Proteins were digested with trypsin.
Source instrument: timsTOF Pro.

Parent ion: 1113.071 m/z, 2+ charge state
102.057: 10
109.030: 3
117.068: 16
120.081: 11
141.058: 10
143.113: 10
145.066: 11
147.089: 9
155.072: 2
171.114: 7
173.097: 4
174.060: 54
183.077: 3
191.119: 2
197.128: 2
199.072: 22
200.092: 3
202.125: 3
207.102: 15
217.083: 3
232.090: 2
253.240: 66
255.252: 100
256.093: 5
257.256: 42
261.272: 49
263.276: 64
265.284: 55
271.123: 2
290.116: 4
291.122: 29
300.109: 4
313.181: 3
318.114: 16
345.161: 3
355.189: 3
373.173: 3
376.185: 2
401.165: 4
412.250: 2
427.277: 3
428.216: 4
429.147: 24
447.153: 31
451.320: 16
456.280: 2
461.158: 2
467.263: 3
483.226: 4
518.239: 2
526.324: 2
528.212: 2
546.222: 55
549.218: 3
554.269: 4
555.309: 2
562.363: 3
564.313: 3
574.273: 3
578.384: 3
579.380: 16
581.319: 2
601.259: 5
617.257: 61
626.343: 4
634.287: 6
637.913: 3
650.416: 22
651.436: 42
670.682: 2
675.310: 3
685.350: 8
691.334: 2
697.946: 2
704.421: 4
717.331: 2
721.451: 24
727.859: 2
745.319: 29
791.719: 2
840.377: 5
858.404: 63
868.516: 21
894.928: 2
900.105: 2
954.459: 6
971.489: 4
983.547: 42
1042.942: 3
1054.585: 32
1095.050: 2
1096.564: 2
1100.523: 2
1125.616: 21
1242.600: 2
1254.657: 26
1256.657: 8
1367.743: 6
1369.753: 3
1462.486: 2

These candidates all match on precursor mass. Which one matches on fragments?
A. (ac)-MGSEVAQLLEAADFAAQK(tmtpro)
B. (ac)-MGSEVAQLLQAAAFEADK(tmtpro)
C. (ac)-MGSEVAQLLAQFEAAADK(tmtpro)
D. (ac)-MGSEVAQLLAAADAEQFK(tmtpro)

Answer: A, (ac)-MGSEVAQLLEAADFAAQK(tmtpro).

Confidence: 99%
Matched peaks: immonium F = 120.08, internal-VA = 171.11, b1 = 174.06, internal-SE-H2O = 199.07, internal-SE = 217.08, a3 = 290.12, b3 = 318.11, internal-GSEV = 373.17, internal-EVAQ = 428.22, b4-H2O = 429.15, b4 = 447.15, y1 = 451.32, b5-H2O = 528.21, b5 = 546.22, y2 = 579.38, b6 = 617.26, y3 = 650.42, y4-NH3 = 704.42, y4 = 721.45, b7 = 745.32, b8-H2O = 840.38, b8 = 858.40, y5 = 868.52, b9-NH3 = 954.46, b9 = 971.49, y6 = 983.55, y7 = 1054.59, b10 = 1100.52, y8 = 1125.62, b12 = 1242.60, y9 = 1254.66, y10 = 1367.74